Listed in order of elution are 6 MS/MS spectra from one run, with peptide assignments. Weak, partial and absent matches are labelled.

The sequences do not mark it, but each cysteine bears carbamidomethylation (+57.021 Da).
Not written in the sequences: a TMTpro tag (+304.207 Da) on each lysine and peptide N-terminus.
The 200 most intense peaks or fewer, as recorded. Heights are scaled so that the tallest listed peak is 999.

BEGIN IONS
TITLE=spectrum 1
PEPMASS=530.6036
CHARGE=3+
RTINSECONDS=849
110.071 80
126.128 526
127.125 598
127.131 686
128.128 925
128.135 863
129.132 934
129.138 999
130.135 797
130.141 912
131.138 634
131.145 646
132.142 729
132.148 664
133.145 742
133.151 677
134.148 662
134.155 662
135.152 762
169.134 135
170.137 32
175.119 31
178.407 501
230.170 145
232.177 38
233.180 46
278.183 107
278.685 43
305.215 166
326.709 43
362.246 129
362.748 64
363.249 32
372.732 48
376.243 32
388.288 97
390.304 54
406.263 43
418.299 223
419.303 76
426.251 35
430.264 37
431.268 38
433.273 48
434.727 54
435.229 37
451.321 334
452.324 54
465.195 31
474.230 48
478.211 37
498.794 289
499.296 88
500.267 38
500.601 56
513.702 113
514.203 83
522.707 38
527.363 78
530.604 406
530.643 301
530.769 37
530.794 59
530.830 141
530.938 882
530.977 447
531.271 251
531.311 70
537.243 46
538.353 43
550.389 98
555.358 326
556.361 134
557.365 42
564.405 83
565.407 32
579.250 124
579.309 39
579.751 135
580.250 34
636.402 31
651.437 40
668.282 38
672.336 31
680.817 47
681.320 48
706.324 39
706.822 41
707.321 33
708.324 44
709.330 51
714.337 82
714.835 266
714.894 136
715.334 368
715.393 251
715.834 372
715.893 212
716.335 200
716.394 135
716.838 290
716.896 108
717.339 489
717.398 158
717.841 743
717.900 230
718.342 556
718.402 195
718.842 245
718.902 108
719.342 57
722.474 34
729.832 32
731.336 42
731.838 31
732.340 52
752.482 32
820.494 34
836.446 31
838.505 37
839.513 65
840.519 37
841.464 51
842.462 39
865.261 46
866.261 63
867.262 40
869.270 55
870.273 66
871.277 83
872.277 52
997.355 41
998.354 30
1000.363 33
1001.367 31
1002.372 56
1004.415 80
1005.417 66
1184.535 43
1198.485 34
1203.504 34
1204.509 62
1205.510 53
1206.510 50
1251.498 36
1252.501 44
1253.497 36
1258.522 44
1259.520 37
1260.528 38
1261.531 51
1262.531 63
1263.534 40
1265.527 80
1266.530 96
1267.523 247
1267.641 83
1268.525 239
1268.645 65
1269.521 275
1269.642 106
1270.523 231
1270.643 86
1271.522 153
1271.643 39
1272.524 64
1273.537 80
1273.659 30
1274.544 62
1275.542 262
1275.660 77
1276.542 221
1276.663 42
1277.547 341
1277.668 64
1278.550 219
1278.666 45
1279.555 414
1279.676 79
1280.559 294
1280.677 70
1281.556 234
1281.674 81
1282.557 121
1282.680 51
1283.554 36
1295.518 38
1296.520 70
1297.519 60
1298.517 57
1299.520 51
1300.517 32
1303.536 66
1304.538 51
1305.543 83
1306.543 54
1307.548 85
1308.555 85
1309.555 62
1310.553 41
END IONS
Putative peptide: no reliable match

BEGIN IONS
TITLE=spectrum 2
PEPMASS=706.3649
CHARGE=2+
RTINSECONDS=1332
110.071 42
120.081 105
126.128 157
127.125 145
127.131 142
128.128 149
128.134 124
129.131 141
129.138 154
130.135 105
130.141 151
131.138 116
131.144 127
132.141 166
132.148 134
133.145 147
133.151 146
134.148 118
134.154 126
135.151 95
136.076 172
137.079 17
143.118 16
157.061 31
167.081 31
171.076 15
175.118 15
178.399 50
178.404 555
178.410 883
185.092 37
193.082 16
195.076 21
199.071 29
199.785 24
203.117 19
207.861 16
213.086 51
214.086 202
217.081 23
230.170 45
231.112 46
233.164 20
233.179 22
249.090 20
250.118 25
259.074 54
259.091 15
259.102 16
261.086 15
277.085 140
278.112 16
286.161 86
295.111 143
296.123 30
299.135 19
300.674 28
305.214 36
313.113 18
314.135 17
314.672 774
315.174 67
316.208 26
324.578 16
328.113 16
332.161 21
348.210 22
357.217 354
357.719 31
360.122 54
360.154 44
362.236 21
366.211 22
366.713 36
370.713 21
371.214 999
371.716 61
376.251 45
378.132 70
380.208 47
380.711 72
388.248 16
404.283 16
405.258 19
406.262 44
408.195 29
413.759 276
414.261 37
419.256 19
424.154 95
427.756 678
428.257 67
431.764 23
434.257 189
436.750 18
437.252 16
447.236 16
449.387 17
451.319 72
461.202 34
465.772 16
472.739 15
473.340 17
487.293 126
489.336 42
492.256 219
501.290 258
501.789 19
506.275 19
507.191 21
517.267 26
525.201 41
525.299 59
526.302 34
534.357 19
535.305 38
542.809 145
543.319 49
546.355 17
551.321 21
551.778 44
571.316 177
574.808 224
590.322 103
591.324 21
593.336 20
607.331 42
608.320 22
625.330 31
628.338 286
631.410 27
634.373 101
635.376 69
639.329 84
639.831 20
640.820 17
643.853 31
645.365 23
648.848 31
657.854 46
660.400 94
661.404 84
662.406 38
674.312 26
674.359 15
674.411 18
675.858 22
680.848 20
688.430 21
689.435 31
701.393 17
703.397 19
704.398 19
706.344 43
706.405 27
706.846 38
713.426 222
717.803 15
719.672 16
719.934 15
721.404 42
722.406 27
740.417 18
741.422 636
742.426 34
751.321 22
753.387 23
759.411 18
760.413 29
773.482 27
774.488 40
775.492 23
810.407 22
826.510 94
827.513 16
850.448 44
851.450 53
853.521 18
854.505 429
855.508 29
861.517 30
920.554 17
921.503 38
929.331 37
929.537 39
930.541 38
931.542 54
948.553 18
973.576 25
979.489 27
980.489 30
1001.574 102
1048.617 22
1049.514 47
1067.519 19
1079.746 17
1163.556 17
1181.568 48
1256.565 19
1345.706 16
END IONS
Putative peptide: none found

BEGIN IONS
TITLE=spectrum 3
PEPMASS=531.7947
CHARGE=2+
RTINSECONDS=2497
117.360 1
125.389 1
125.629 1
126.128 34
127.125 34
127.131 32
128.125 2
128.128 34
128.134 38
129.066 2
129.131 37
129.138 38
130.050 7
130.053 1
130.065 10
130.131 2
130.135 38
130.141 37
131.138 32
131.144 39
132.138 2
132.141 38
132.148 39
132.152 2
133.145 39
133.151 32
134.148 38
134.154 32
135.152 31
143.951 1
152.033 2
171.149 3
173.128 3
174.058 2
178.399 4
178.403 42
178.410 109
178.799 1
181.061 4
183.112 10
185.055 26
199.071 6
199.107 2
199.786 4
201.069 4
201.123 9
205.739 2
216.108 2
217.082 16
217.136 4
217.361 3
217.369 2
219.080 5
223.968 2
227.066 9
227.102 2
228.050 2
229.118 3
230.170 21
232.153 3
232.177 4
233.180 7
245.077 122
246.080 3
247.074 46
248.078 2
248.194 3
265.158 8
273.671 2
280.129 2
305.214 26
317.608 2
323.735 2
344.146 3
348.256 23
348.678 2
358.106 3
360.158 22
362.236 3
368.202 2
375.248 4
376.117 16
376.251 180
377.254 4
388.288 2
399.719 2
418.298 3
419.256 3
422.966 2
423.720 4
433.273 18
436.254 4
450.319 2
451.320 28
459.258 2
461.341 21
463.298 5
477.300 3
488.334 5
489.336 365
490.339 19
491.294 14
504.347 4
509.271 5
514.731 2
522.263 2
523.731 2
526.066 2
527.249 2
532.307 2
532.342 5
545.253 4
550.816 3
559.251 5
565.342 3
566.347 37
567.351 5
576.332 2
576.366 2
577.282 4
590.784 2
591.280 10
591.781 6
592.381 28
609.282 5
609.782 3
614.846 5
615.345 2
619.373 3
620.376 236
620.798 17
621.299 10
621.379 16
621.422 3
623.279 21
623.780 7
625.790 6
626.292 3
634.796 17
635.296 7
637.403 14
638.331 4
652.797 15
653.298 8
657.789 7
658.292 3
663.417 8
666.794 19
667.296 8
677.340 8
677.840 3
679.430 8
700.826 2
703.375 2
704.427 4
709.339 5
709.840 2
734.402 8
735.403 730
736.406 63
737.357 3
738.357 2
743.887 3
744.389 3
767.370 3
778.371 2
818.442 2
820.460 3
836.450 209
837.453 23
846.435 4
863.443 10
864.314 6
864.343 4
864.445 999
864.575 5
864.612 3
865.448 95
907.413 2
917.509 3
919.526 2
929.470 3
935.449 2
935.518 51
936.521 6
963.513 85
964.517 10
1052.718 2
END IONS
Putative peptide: no peptide assigned

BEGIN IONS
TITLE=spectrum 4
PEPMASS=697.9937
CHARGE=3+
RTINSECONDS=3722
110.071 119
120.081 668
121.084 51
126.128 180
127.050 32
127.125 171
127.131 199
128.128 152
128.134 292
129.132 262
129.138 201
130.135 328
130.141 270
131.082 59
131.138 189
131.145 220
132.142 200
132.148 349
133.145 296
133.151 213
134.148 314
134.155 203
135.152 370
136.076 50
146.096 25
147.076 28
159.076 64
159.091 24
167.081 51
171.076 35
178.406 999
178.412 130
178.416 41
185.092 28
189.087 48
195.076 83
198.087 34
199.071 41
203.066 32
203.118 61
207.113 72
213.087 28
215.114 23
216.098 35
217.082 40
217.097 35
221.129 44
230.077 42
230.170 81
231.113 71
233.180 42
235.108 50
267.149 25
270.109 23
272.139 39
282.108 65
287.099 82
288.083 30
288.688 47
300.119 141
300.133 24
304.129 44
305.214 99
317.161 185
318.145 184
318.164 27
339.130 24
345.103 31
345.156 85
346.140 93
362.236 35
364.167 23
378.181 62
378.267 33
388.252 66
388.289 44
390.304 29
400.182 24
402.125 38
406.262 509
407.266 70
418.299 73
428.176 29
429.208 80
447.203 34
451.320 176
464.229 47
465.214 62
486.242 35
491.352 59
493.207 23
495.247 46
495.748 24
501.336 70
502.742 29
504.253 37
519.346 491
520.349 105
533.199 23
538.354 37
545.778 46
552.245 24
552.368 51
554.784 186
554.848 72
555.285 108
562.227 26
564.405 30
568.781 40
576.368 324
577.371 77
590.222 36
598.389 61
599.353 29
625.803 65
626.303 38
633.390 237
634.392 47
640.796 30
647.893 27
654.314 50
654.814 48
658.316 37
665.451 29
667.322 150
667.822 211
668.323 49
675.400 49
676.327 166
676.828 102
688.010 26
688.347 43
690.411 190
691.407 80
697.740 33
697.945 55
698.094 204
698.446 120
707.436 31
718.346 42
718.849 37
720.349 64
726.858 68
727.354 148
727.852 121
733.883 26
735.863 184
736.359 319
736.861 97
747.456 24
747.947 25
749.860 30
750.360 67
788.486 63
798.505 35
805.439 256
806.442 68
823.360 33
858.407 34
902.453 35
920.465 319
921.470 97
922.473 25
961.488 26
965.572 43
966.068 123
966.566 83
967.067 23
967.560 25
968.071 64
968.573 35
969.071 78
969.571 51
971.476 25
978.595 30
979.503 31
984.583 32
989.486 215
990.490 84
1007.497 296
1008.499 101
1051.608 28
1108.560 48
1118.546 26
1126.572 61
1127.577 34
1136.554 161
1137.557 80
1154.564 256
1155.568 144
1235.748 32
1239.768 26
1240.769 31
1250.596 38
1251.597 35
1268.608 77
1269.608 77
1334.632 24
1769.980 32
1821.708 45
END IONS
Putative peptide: none found

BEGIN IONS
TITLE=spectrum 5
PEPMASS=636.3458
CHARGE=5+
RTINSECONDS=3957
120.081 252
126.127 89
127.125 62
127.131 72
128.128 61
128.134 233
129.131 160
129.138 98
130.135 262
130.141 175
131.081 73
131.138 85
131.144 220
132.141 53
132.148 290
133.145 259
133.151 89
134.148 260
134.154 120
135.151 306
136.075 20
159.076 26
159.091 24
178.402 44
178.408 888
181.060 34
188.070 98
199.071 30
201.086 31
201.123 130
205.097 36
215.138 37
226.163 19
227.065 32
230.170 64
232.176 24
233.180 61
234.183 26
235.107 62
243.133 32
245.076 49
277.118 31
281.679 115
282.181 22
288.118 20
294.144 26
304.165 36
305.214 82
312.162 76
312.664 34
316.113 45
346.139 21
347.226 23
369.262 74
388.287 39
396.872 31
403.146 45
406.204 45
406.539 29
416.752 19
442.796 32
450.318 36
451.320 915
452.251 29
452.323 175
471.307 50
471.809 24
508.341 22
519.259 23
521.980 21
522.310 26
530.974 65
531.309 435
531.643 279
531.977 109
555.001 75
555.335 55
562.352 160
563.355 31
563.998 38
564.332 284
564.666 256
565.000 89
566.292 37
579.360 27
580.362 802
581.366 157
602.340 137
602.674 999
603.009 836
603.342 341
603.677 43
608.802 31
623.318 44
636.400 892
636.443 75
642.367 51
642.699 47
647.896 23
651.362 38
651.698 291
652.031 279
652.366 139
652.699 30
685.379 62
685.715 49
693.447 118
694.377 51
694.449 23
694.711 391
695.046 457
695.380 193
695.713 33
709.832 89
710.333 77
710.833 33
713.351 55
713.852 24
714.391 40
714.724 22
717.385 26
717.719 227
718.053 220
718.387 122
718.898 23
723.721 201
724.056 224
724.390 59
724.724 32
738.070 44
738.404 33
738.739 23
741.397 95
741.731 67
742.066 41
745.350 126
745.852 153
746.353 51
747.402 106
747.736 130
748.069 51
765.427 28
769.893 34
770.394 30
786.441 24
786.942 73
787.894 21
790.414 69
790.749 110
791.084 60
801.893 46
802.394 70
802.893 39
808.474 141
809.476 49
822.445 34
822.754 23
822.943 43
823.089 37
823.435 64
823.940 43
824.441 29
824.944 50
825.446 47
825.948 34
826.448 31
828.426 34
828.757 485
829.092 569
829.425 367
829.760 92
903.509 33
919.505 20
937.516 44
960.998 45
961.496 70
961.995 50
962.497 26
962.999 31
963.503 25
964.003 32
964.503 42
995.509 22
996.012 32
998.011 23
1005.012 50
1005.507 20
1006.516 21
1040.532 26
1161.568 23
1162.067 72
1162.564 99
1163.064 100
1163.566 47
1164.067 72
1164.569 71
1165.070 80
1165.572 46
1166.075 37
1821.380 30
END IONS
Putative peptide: unknown

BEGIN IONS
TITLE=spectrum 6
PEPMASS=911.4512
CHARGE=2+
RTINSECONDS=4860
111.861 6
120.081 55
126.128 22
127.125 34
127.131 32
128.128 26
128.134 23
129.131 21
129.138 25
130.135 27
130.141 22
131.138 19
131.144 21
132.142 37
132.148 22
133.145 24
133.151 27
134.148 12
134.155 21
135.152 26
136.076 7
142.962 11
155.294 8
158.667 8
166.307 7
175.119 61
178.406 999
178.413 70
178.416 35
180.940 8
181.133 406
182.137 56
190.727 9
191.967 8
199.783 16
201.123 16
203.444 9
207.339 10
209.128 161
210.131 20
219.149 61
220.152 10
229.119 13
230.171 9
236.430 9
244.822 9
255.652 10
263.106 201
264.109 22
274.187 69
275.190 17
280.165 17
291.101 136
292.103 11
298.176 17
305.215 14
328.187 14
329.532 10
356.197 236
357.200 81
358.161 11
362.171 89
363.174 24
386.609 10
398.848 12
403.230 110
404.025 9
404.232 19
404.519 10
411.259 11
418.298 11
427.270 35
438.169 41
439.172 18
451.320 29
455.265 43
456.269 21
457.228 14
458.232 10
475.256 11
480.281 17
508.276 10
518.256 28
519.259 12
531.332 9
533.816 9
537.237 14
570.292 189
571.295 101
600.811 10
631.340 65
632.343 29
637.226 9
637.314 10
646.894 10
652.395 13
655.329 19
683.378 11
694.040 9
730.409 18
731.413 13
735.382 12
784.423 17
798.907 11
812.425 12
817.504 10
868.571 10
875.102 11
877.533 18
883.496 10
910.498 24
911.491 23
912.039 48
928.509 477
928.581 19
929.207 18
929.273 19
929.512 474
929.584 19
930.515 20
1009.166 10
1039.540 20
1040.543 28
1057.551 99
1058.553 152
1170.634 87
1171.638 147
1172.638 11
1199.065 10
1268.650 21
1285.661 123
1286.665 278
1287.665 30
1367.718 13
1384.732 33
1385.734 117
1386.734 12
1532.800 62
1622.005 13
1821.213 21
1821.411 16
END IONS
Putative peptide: unassigned

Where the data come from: Sample species: Homo sapiens. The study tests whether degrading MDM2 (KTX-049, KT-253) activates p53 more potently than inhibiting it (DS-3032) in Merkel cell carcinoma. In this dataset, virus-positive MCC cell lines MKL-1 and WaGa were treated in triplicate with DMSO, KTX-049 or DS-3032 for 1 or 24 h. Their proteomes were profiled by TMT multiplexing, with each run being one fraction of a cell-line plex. Enzymatic digestion was performed using trypsin. These are HCD spectra acquired on Orbitrap Fusion Lumos.